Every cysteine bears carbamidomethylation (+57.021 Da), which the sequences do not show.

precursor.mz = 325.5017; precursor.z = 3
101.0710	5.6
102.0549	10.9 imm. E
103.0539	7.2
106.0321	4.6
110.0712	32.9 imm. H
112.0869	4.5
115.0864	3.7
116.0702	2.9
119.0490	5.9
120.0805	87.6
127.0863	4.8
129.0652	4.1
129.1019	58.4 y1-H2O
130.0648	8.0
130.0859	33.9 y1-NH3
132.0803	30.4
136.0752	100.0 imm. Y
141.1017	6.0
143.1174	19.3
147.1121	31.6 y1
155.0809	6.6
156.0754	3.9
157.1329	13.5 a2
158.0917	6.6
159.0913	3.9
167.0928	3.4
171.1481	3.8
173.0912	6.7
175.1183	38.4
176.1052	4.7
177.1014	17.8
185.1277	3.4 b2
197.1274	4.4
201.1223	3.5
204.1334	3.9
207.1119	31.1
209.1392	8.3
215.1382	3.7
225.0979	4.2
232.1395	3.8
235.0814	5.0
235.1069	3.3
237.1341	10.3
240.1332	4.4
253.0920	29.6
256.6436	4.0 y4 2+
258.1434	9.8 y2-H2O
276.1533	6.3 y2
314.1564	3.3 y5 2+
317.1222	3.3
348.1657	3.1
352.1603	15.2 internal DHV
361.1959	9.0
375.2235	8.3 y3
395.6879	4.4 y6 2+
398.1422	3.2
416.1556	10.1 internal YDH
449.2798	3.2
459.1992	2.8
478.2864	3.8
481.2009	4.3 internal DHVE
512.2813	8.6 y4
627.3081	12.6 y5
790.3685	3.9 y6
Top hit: LAYDHVEK
P(correct): 99%
Modifications: none
Formula: C44H67N11O14
Calculated monoisotopic mass: 973.4869 Da
Mass error: -3.7 ppm
Explained intensity: 46%
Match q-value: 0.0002
Precursor neutral mass: 973.483 Da
Order taken from the database: L1-A2

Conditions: Proteins were proteolysed with trypsin. Fragmentation: HCD; instrument: Q Exactive HF.